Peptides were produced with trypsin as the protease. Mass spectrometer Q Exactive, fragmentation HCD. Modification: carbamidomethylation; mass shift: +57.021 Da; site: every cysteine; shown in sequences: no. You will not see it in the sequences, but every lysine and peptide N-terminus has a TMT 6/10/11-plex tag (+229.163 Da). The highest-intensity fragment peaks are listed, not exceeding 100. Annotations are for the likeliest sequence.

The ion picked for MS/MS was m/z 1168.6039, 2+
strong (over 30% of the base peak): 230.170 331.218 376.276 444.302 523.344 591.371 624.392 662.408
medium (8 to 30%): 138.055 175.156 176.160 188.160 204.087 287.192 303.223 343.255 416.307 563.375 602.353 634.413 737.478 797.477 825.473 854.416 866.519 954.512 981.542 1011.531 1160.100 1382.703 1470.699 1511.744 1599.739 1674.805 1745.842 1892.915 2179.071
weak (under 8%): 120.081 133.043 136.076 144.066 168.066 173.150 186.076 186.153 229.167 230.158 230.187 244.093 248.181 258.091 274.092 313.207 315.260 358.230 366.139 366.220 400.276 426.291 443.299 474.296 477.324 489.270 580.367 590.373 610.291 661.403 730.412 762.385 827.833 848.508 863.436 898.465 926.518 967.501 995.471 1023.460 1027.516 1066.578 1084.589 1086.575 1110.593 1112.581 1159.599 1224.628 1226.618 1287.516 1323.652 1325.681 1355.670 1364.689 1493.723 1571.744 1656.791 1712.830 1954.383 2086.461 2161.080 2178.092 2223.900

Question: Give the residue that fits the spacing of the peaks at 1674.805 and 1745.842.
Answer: gap=71.037; residue=alanine (A); residue mass=71.037

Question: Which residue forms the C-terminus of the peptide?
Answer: Lysine (K)

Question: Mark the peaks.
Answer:
| m/z | ion |
|---|---|
| 376.28 | y(1) |
| 523.34 | y(2) |
| 624.39 | y(3) |
| 737.48 | y(4) |
| 866.52 | y(5) |
| 981.54 | y(6) |
| 1110.59 | y(7) |
| 1224.63 | y(8) |
| 1325.68 | y(9) |
| 1382.70 | y(10) |
| 1511.74 | y(11) |
| 1674.81 | y(12) |
| 1745.84 | y(13) |
| 1892.92 | y(14) |
| 331.22 | b(1) |
| 444.30 | b(2) |
| 591.37 | b(3) |
| 662.41 | b(4) |
| 825.47 | b(5) |
| 954.51 | b(6) |
| 1011.53 | b(7) |
| 1112.58 | b(8) |
| 1226.62 | b(9) |
| 1355.67 | b(10) |
| 1470.70 | b(11) |
| 1599.74 | b(12) |
| 1712.83 | b(13) |
| 848.51 | y(5)-H2O |
| 1364.69 | y(10)-H2O |
| 1493.72 | y(11)-H2O |
| 1656.79 | y(12)-H2O |
| 426.29 | b(2)-H2O |
| 303.22 | a(1) |
| 416.31 | a(2) |
| 563.38 | a(3) |
| 634.41 | a(4) |
| 797.48 | a(5) |
| 926.52 | a(6) |
| 1084.59 | a(8) |
| 1571.74 | a(12) |
| 1159.60 | parent-H2O^2 |
| 1160.10 | parent-NH3^2 |
| 244.09 | int(NE) |
| 120.08 | imm(F) |
| 136.08 | imm(Y) |
| 230.17 | cleaved tag |

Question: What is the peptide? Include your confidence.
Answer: TLFAYEGTNEDELTFK (almost certain)